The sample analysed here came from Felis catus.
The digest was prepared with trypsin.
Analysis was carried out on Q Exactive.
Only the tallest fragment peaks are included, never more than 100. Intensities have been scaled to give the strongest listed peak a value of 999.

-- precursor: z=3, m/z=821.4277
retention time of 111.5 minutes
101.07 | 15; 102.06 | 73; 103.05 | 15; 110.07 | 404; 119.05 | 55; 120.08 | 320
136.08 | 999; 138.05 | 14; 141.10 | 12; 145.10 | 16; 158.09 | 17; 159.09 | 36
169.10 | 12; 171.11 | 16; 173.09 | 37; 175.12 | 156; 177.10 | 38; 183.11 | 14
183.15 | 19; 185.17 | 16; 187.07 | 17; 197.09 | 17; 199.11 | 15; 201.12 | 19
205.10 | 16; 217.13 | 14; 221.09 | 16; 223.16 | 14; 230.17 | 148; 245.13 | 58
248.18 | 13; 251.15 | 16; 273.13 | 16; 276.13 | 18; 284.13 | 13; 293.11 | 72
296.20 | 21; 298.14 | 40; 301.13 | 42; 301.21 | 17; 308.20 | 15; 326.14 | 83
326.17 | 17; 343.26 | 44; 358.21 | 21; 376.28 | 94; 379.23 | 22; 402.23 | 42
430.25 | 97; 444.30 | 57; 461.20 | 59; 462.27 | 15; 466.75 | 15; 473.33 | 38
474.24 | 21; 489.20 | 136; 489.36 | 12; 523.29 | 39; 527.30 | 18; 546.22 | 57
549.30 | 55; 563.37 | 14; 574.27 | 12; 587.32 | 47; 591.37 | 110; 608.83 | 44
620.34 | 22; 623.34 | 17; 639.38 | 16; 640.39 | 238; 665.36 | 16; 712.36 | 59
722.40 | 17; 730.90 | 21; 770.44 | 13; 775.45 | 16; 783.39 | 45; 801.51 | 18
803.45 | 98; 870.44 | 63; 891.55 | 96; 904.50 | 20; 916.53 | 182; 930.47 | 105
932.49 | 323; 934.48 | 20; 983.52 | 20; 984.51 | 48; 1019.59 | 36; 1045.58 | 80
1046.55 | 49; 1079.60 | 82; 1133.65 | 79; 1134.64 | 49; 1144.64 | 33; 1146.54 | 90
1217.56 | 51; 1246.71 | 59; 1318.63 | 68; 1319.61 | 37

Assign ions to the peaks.
Imm-E 102.06; Imm-F 120.08; Imm-Y 136.08; int. TA-CO 145.10; y1-NH3 158.09; int. TA 173.09; y1 175.12; int. VT-H2O 183.11; int. VT 201.12; cleaved tag 230.17; int. YE 293.11; b1 301.21; y3-NH3 358.21; b2 430.25; y4 462.27; b3 527.30; y5 549.30; b4 640.39; y6 712.36; a5 775.45; y7 783.39; b5 803.45; a6 904.50; y8 930.47; b6 932.49; b7 1045.58; b8 1144.64; y10 1146.54; y12 1318.63

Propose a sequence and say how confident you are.
(tmt)-AEPLYELVTATDFAYSSTVR
Estimated confidence: 0.99
Another precursor seems to contribute: (tmt)-LTFPLDYHLNQPFIFVLR, 3+, precursor 821.47. Ions: b2 444.30; b3 591.37; b5 801.51; y7 891.55; b6 916.53; b7 1079.60; y9 1133.65